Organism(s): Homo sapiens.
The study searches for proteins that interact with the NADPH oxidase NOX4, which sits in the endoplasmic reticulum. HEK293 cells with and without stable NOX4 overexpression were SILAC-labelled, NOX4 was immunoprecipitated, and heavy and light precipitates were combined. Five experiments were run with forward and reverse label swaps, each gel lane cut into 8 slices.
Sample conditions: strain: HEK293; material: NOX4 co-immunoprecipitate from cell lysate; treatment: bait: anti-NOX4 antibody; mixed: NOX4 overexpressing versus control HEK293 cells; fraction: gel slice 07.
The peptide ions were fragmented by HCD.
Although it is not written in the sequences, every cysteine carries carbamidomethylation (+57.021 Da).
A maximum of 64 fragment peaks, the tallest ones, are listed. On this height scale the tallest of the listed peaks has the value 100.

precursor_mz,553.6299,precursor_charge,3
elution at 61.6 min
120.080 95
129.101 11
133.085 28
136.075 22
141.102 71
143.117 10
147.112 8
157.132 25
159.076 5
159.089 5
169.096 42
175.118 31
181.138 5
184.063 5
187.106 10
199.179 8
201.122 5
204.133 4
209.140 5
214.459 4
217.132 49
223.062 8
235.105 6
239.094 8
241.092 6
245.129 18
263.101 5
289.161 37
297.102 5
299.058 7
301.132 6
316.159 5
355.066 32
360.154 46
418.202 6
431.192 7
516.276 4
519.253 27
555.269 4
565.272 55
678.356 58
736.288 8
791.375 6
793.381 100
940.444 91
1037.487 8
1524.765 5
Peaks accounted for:
m/z 175.118: y1
m/z 289.161: y2
m/z 418.202: y3
m/z 565.272: y4
m/z 678.356: y5
m/z 793.381: y6
m/z 940.444: y7
m/z 1037.487: y8
m/z 519.253: y8^2+
m/z 141.102: internal AP-CO
m/z 169.096: internal AP
m/z 217.132: internal PF-CO
m/z 235.105: internal FD-CO
m/z 245.129: internal PF
m/z 263.101: internal FD
m/z 360.154: internal PFD
m/z 431.192: internal APFD
m/z 120.080: imm. F
Possible sequences:
1. (ac)-VPRRAPFDLFENR [99%]
Modified residues: acetylation on the N-terminus
Molecular formula: C75H115N23O20
Error: -0.6 ppm
Matched intensity: 74%
Cleavages seen: 8 of 12
Protein match: Heat shock protein HSP 90-alpha (HSP90AA1, P07900)
Species: Homo sapiens
Order taken from the database: V1-A5